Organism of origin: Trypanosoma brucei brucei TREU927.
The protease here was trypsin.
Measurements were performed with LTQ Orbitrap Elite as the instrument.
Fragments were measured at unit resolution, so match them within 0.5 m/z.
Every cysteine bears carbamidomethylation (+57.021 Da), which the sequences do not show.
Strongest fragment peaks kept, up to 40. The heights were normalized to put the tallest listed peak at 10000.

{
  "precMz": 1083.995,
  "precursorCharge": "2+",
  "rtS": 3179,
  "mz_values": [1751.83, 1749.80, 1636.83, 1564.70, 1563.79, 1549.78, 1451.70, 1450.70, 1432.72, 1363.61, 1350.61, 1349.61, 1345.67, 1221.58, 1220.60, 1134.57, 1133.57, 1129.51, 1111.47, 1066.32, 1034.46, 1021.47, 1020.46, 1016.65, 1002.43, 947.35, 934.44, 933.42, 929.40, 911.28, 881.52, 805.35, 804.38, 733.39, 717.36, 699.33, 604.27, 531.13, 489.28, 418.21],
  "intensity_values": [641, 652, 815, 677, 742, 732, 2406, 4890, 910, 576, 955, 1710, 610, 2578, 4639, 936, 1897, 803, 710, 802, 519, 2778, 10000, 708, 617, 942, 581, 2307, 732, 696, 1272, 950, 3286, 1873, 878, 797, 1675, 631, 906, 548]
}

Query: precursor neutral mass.
It comes to 2165.975 Da, via (m/z − 1.00728) × 2.

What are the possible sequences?
AACIDSVTESISEAEDATAAR
How sure: 99%

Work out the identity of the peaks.
* 418.21 = y4
* 489.28 = y5
* 531.13 = b5
* 604.27 = y6
* 699.33 = b7-H2O
* 717.36 = b7
* 733.39 = y7
* 804.38 = y8
* 805.35 = y8+i
* 929.40 = b9-H2O
* 933.42 = y9
* 934.44 = y9+i
* 947.35 = b9
* 1002.43 = y10-H2O
* 1020.46 = y10
* 1021.47 = y10+i
* 1034.46 = b10
* 1129.51 = b11-H2O
* 1133.57 = y11
* 1134.57 = y11+i
* 1220.60 = y12
* 1221.58 = y12+i
* 1345.67 = b13-H2O
* 1349.61 = y13
* 1350.61 = y13+i
* 1363.61 = b13
* 1432.72 = y14-H2O
* 1450.70 = y14
* 1451.70 = y14+i
* 1549.78 = y15
* 1563.79 = b15
* 1564.70 = b15+i
* 1636.83 = y16
* 1749.80 = b17
* 1751.83 = y17

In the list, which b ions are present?
b5, b7, b9, b10, b13, b15 and b17.